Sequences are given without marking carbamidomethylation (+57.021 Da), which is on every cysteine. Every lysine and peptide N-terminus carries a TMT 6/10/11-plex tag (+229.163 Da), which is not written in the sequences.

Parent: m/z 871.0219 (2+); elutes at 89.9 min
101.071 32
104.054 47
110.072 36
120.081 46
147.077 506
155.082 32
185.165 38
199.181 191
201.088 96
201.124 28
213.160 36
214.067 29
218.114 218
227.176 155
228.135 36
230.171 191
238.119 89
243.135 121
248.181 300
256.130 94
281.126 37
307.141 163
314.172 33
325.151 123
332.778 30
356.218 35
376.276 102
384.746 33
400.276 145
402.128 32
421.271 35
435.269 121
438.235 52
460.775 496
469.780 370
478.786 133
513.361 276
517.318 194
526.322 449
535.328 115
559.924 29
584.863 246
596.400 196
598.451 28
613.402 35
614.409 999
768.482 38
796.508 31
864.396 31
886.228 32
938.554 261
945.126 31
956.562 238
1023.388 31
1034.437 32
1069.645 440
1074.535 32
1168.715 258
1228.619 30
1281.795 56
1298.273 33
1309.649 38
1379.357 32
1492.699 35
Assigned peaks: y1 +Q = 147.077, y2 +A = 218.114, b2 +GL = 400.276, b3 +L = 513.361, b4 +T = 614.409, b6 +PG = 768.482, b8 +TS = 956.562, b9 +L = 1069.645, b10 +V = 1168.715, b11 +L = 1281.795, y2-NH3 = 201.088, b4-H2O = 596.400, b8-H2O = 938.554, internal-PG = 155.082, internal-LV-CO = 185.165, internal-LL-CO = 199.181, internal-SL = 201.124, internal-LV = 213.160, internal-LL = 227.176, internal-TPG-H2O = 238.119, internal-LE = 243.135, internal-TPG = 256.130, internal-LEA = 314.172, internal-LLE = 356.218, Imm-Q = 101.071, whole tag = 230.171
Proposed sequence: GLLTPGTSLVLLEAQ
Confidence in the match: very high, 99%
PTMs: only the fixed ones
Precursor error: +3.2 ppm
Protein: Epiplakin 1 (EPPK1, A0A669EMH9)
Order not shown by the fragments: G1-L2, P5-G6, T7-S8, L12-E13

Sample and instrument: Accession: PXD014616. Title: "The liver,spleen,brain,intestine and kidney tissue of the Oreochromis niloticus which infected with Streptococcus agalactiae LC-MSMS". The material is from Oreochromis niloticus niloticus. The sample: fraction: 5. Digestion of the proteins employed trypsin. The mass spectrometer used was Q Exactive, with HCD as the fragmentation method.